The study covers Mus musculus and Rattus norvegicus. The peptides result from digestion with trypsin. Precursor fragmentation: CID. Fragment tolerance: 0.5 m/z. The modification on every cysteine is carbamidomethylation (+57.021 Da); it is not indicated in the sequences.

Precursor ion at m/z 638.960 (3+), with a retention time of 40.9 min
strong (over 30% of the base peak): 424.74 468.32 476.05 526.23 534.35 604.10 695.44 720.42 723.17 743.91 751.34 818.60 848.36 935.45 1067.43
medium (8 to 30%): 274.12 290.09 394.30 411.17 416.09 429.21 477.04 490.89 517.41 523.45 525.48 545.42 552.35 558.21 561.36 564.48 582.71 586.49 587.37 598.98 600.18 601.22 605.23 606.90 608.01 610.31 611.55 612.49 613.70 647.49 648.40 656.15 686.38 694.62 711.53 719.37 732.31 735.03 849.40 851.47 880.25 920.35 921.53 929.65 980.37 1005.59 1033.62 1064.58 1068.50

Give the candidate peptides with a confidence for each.
GKNEPPPMESPFQGEDR (0.99)

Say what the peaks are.
y2 290.09, b4-H2O 411.17, y7(2+) 424.74, b4 429.21, y8(2+) 468.32, y4 476.05, y4 13C 477.04, b9(2+) 490.89, b5 526.23, b10(2+) 534.35, b11(2+) 582.71, y5 604.10, y5 13C 605.23, y12(2+) 695.44, b13(2+) or b7 720.42, y13(2+) 743.91, y6 751.34, y7 848.36, y7 13C 849.40, b8 851.47, y16(2+) 929.65, y8 935.45, b9 980.37, y9 1064.58, b10 1067.43, b10 13C 1068.50

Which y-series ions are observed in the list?
y2, y4, y5, y6, y7, y8, y9, y12, y13 and y16.